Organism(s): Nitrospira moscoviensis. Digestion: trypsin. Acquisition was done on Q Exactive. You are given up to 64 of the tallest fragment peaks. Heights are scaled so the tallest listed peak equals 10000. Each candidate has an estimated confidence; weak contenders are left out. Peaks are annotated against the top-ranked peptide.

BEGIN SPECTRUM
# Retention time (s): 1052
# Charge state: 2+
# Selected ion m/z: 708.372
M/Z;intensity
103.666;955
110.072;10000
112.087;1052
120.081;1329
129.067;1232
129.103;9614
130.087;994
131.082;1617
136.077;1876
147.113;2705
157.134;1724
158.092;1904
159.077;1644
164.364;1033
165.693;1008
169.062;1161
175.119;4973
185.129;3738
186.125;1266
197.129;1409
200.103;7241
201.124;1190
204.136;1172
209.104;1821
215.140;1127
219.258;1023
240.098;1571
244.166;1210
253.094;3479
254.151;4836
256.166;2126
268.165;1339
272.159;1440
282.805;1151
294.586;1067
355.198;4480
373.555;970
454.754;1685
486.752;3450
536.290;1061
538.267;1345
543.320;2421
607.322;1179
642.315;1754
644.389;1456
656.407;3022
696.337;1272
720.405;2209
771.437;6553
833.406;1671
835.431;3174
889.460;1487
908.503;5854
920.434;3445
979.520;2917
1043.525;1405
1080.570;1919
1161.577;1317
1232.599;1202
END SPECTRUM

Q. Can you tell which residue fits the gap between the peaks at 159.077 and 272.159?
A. The step is 113.082; leucine or isoleucine (L/I) has residue mass 113.084 and matches it.

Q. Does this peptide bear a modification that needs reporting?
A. Yes, it bears oxidation on M11.

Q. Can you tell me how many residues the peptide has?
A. A total of 13 residues.

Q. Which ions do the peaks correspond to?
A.
175.119  y1
536.290  y4
607.322  y5
720.405  y6
835.431  y7
486.752  y8(2+)
1043.525  y9
159.077  b2
272.159  b3
696.337  b7
158.092  y1-NH3
656.407  y6-CH4SO
771.437  y7-CH4SO
454.754  y8-CH4SO(2+)
254.151  b3-H2O
355.198  b4-H2O
131.082  a2
244.166  a3
110.072  Imm-H
112.087  Imm-R-NH3

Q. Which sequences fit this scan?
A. ASLTAHDLALM[Oxidation]TR
Assignment confidence: high
Alternatives: -

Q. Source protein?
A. General secretion pathway protein F (gspF, A0A0K2GC48), residues 66 to 78.

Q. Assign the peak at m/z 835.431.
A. m/z 835.431: y7, the last 7 residues (DLALMTR), charge 1+.